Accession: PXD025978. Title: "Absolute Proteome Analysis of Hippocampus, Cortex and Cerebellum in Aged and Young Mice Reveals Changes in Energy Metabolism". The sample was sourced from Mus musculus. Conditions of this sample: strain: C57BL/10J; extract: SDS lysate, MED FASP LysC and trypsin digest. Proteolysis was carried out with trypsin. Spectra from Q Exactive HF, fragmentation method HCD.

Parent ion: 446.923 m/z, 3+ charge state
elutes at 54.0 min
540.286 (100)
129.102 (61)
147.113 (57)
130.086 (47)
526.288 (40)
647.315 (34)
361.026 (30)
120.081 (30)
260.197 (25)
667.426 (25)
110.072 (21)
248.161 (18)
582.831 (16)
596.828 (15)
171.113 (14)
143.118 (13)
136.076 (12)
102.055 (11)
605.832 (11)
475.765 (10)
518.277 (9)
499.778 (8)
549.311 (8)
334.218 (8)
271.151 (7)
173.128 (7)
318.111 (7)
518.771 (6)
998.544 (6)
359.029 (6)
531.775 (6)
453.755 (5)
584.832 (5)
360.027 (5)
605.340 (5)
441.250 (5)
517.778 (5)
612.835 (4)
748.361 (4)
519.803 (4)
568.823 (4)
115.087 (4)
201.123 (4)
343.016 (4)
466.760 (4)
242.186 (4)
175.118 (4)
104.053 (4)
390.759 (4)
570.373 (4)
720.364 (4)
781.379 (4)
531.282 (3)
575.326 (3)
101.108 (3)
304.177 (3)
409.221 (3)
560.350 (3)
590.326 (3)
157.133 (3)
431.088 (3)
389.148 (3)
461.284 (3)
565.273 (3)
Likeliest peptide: RFFRELTELK (90%)
Modified residues: none; Formula: C62H99N17O16; Explained intensity: 49%; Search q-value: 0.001; Neutral mass: 1337.747 Da
Peak annotations: y1 = 147.113 | y2 = 260.197 | b2 = 304.177 | b7++ = 475.765 | b8++ = 540.286 | b9++ = 596.828 | y1-H2O = 129.102 | y1-NH3 = 130.086 | y2-H2O = 242.186 | b4-NH3 = 590.326 | b7-H2O++ = 466.760 | b8-H2O++ = 531.282 | b8-NH3++ = 531.775 | parent-NH3+++ = 441.250 | immonium K = 101.108 | immonium E = 102.055 | immonium F = 120.081